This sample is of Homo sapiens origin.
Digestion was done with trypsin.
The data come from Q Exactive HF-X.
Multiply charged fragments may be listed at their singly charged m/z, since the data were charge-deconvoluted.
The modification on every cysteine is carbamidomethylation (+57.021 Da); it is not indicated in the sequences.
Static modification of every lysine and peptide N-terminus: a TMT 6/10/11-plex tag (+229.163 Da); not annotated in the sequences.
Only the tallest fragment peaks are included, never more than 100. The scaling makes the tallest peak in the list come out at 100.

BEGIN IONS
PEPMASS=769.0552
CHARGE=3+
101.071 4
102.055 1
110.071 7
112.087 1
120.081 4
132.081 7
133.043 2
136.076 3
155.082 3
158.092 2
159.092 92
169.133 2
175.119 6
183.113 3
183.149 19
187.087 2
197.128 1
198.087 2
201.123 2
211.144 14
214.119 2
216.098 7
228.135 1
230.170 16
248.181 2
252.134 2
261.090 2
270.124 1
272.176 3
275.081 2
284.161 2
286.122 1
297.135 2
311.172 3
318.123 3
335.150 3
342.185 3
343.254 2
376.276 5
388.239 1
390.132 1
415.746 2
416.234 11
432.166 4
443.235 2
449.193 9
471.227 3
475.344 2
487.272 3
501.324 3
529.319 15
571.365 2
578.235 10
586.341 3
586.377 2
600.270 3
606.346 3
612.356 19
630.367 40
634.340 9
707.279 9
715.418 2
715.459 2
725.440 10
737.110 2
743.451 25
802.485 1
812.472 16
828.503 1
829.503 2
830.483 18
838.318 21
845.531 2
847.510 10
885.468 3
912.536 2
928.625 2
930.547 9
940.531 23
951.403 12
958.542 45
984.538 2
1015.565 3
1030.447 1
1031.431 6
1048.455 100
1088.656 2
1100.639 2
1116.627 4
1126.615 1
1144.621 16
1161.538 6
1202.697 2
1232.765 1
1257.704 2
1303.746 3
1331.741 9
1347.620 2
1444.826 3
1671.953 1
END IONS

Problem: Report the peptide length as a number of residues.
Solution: 17 residues.

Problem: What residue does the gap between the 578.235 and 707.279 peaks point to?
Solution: The spacing comes out at 129.044. That corresponds to glutamate (E), residue mass 129.043.

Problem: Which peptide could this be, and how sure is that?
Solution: GEITLSQWIPLMEENCR, 99%

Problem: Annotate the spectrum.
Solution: 175.119 -> y1, 335.150 -> y2, 449.193 -> y3, 578.235 -> y4, 707.279 -> y5, 838.318 -> y6, 951.403 -> y7, 1048.455 -> y8, 1161.538 -> y9, 1347.620 -> y10, 416.234 -> b2, 529.319 -> b3, 630.367 -> b4, 743.451 -> b5, 830.483 -> b6, 958.542 -> b7, 1144.621 -> b8, 1257.704 -> b9, 158.092 -> y1-NH3, 318.123 -> y2-NH3, 432.166 -> y3-NH3, 1030.447 -> y8-H2O, 1031.431 -> y8-NH3, 612.356 -> b4-H2O, 725.440 -> b5-H2O, 812.472 -> b6-H2O, 940.531 -> b7-H2O, 1126.615 -> b8-H2O, 388.239 -> a2, 501.324 -> a3, 715.459 -> a5, 802.485 -> a6, 930.547 -> a7, 1116.627 -> a8, 183.113 -> internal LS-H2O, 183.149 -> internal IP-CO, 198.087 -> internal SQ-H2O, 201.123 -> internal LS, 211.144 -> internal IP, 216.098 -> internal SQ, 261.090 -> internal ME, 275.081 -> internal NC, 342.185 -> internal PLM, 390.132 -> internal MEE, 471.227 -> internal PLME, 600.270 -> internal PLMEE, 101.071 -> imm Q, 102.055 -> imm E, 112.087 -> imm R-NH3, 133.043 -> imm C(cam), 159.092 -> imm W, 230.170 -> cleaved tag

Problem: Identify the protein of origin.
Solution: Bifunctional epoxide hydrolase 2 (EPHX2, P34913), residues 56 to 72.

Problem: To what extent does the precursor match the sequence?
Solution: Theory gives m/z 769.0555; the error is then -0.3 ppm.

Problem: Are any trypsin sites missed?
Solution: Zero missed sites.

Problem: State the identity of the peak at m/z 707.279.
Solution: The m/z 707.279 peak is y5, meaning the last 5 residues (EENCR), charge 1+.